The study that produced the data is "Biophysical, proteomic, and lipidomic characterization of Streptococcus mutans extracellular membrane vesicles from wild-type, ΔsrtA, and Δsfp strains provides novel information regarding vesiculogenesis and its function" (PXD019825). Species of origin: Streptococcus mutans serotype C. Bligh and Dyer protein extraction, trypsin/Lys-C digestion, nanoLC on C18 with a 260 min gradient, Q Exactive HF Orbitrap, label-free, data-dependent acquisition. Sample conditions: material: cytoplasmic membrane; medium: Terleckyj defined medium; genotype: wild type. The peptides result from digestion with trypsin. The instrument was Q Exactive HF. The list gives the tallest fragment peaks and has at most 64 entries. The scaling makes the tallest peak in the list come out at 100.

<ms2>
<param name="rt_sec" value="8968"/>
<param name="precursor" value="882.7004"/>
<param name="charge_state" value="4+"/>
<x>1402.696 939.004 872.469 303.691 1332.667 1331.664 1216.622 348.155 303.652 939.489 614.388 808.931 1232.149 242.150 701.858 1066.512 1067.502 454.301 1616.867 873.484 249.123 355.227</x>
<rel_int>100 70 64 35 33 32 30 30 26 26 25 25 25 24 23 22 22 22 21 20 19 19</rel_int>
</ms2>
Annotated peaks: 249.123 (FT internal), 348.155 (b3), 614.388 (y6), 701.858 (y13++), 808.931 (y15++), 872.469 (y8), 939.004 (y17++), 1066.512 (b9), 1331.664 (y12), 1332.667 (y12 isotope), 1402.696 (y13), 1616.867 (y15)
Suggested sequence: AFEASYFHLPAFGNVIFTIADDTKEEALALAR [0.90]
Mods: none
Mass error: -1.4 ppm
Matched intensity: 65%
Bonds covered: 8 of 31
Protein match: Carbamoyl phosphate synthase large chain (carB, Q8DUP3)
Residues: 924-955
Protein's organism: Streptococcus mutans
Observed mass: 3526.772 Da
Order not fixed by the main ion series: A1-E3, A4-L9, P10-V15, I16-F17, T18-I19, D21-K24, A27-R32